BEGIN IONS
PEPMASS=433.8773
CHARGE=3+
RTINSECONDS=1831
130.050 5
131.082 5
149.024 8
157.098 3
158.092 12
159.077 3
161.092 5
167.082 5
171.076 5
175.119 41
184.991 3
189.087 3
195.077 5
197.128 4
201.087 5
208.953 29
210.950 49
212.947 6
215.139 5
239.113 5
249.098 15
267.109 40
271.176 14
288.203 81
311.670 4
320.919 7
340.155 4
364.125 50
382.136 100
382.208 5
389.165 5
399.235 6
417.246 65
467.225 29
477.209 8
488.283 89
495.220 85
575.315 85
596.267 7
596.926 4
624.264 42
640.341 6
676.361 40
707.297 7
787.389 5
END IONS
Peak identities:
131.082,internal SA-28
158.092,y1-17
159.077,internal SA
161.092,internal TS-28
171.076,internal TS-18
175.119,y1
189.087,internal TS
201.087,internal AE
239.113,a2
249.098,b2-18
267.109,b2
271.176,y2-17
288.203,y2
364.125,b3-18
382.136,b3
389.165,internal ETSA
399.235,y3-18
417.246,y3
467.225,a4
477.209,b4-18
488.283,y4
495.220,b4
575.315,y5
596.267,a5
624.264,b5
676.361,y6
707.297,b6-18
787.389,y7-18
Top hit: HEDLETSAELR
Conf.: confident, 99%
Other possibilities: -
Elemental formula: C53H86N16O22
Calculated monoisotopic mass: 1298.6103 Da
Mass error: -0.1 ppm
Intensity explained: 85%
Backbone bonds with an ion: 9 of 10
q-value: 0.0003
Protein: Titin (Ttn, A2ASS6)
Residues: 9706-9716
Observed mass: 1298.610 Da
Residues whose order the peaks leave open: H1-E2

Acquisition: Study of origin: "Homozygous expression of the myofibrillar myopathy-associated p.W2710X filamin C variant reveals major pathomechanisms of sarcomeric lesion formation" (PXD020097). The sample derives from Mus musculus. Sample details: material: soleus muscle fiber sarcoplasm, laser-microdissected; extract: tryptic digest. Proteins were subjected to digestion with trypsin. Spectra from Q Exactive.